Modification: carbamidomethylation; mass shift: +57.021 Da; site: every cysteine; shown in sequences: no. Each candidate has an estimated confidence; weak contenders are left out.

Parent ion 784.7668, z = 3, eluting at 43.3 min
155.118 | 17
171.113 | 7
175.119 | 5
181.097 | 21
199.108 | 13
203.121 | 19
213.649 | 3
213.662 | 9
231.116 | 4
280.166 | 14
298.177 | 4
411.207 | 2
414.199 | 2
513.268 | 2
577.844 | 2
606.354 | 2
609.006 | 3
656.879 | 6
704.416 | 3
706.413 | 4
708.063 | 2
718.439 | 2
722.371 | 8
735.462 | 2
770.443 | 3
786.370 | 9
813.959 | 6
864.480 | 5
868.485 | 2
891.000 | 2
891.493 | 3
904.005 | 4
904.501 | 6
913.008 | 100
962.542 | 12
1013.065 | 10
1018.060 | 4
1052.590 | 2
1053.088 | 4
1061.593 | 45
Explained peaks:
y1 +R 175.119
y6 735.462
y10²⁺ 577.844
y11²⁺ +G 606.354
y12²⁺ +T 656.879
y13²⁺ +V 706.413
y14²⁺ +Q 770.443
y15²⁺ +S 813.959
y16²⁺ +T 864.480
y17²⁺ +P 913.008
y18²⁺ +V 962.542
y19²⁺ +T 1013.065
y20²⁺ +P 1061.593
y20³⁺ 708.063
b2 +VM 231.116
y6-NH3 718.439
y17-H2O²⁺ 904.005
y17-NH3²⁺ 904.501
y20-H2O²⁺ 1052.590
y20-NH3²⁺ 1053.088
b4-H2O 411.207
a2 203.121
PT-CO internal 171.113
PT-H2O internal 181.097
PT internal 199.108
PTV-H2O internal 280.166
PTV internal 298.177
PTSQ internal 414.199
PTSQV internal 513.268
Proposed sequence: VMPTVPTSQVTGPPPQPPPIRR (very high)
PTMs: none | Calculated monoisotopic mass: 2351.2784 Da | Cleavages seen: 13 of 21 | Protein's organism: Homo sapiens | Order taken from the database: V1-M2, P13-Q16, P17-R21

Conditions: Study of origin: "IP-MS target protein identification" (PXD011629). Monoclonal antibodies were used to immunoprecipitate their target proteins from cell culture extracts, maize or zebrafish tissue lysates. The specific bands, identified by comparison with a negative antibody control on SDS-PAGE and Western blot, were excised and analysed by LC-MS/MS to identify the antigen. Experimental condition: material: SDS-PAGE gel band of immunoprecipitate; treatment: immunoprecipitation with monoclonal antibody; extract: antibody pull-down, in-gel digest. Protein digestion was performed with trypsin. Frag. method: HCD.